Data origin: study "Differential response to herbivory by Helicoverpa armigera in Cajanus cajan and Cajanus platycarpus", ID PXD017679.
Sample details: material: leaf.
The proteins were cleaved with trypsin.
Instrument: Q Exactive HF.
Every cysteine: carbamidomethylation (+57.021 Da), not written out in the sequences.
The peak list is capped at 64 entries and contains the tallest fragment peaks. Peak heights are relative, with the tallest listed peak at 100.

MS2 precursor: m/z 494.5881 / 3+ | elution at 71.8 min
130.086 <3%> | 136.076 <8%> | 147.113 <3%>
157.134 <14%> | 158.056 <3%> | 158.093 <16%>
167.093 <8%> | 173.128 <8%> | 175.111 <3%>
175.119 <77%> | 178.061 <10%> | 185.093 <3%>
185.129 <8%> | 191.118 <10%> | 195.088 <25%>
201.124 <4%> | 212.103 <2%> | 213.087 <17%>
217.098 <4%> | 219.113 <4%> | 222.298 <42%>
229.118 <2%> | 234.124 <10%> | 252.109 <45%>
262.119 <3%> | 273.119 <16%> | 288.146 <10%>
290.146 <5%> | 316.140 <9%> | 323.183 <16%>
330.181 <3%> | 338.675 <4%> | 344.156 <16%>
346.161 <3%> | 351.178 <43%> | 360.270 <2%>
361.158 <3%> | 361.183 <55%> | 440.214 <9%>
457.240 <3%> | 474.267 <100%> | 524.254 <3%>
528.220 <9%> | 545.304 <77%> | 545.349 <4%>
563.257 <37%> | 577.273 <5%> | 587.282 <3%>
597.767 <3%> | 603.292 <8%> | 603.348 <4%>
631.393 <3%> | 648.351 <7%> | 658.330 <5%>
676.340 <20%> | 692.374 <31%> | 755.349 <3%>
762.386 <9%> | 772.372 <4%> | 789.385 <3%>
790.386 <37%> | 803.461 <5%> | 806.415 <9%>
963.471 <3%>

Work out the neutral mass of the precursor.
1480.742 Da, where the mass equals 3 times (m/z − 1.00728).

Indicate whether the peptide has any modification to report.
No modification to report.

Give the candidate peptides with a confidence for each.
GHGVPDLNFAIADR (0.99)

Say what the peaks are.
175.12: y1 +R, 290.15: y2 +D, 361.18: y3 +A, 474.27: y4 +I, 545.30: y5 +A, 692.37: y6 +F, 806.42: y7 +N, 195.09: b2 +GH, 252.11: b3 +G, 351.18: b4 +V, 563.26: b6 +PD, 676.34: b7 +L, 338.68: b7++, 790.39: b8 +N, 158.09: y1-NH3, 273.12: y2-NH3, 344.16: y3-NH3, 457.24: y4-NH3, 789.39: y7-NH3, 658.33: b7-H2O, 772.37: b8-H2O, 167.09: a2, 323.18: a4, 648.35: a7, 762.39: a8, 157.13: internal AI-CO, 185.09: internal PD-CO, 185.13: internal AI, 191.12: internal FA-CO, 201.12: internal DL-CO, 213.09: internal PD, 219.11: internal FA, 229.12: internal DL, 234.12: internal NF-CO, 262.12: internal NF, 440.21: internal PDLN, 587.28: internal PDLNF